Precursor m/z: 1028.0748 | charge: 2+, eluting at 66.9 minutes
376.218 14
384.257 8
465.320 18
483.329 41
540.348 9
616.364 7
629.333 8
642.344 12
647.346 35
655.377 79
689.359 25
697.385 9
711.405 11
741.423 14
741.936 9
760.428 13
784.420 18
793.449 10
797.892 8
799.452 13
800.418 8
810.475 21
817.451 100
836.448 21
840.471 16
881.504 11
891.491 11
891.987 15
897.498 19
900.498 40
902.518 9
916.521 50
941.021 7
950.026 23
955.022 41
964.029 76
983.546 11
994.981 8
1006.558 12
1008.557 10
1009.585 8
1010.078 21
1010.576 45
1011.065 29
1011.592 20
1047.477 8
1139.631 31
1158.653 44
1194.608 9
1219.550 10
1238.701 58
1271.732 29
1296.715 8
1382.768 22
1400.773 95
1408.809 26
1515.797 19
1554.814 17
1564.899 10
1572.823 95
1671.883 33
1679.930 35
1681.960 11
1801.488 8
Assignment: GVVKVGDEIEIVGIRDTQK
Match probability: 99%
Molecular formula: C89H155N25O30
Calculated mass: 2054.1372 Da
Intensity explained: 72%
Bond coverage: 15 of 18
Precursor neutral mass: 2054.135 Da
Order not shown by the fragments: G1-V2, E10-I11, T17-Q18
Peak annotations: y3 at 376.218, b4 at 384.257, b5-H2O at 465.320, b5 at 483.329, b6 at 540.348, y5-H2O at 629.333, y5 at 647.346, b7 at 655.377, y6 at 760.428, b8 at 784.420, y7-NH3 at 800.418, y7 at 817.451, y15 2+ at 836.448, b16 2+ at 840.471, y16-H2O 2+ at 891.491, y16-NH3 2+ at 891.987, b9 at 897.498, y16 2+ at 900.498, y8 at 916.521, y17-H2O 2+ at 941.021, y17 2+ at 950.026, b18 2+ at 955.022, y9-H2O at 1011.592, b11 at 1139.631, y10 at 1158.653, b12 at 1238.701, y11 at 1271.732, y12-H2O at 1382.768, y12 at 1400.773, b14 at 1408.809, y13 at 1515.797, y14-H2O at 1554.814, b15 at 1564.899, y14 at 1572.823, y15 at 1671.883, b16 at 1679.930

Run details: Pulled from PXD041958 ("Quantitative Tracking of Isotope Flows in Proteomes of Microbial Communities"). Digestion of the proteins employed trypsin. Fragmentation by CID; spectra measured on LTQ Orbitrap Velos.